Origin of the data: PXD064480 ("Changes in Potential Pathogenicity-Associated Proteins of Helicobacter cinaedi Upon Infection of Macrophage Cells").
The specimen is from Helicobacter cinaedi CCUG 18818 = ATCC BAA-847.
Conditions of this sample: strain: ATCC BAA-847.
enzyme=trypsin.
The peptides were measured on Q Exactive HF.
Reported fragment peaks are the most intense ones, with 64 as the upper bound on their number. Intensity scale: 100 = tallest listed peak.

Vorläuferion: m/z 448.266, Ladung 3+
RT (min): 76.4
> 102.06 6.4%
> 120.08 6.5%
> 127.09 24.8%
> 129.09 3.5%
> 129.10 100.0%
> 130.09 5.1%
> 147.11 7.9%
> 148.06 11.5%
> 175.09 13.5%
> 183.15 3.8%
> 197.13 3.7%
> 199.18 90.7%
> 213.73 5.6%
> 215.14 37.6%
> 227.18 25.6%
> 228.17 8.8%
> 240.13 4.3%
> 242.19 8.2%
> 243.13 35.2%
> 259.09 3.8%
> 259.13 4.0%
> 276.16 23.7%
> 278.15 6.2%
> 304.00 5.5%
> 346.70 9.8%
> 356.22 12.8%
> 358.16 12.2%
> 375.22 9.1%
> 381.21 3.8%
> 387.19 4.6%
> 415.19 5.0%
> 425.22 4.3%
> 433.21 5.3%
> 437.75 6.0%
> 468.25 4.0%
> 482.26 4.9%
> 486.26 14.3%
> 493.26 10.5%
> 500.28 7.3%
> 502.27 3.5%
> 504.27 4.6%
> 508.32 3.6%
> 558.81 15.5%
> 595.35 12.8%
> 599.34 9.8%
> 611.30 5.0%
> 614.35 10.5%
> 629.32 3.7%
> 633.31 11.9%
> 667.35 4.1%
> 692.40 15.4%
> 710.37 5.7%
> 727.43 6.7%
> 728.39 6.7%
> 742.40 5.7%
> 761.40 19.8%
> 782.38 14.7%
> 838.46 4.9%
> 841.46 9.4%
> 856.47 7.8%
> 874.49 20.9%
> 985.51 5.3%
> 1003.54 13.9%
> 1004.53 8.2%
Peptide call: LLLEIKEEVKE, near certain
Mods: none; Matched intensity: 44%; Neutral mass: 1341.776 Da; Order taken from the database: none
Explained peaks: 199.18 is a2 | 227.18 is b2 | 276.16 is y2 | 874.49 is y7 | 761.40 is y6 | 558.81 is y9^2 | 486.26 is y4-H2O | 1003.54 is y8 | 356.22 is int(LLE) | 358.16 is int(EEV) | 633.31 is y5 | 148.06 is y1 | 493.26 is y8-H2O^2 | 375.22 is y3 | 856.47 is y7-H2O | 500.28 is int(EIKE) | 102.06 is Imm-E | 437.75 is y7^2 | 985.51 is y8-H2O | 387.19 is int(KEE) | 504.27 is y4 | 259.13 is y2-NH3 | 381.21 is y6^2 | 502.27 is y8^2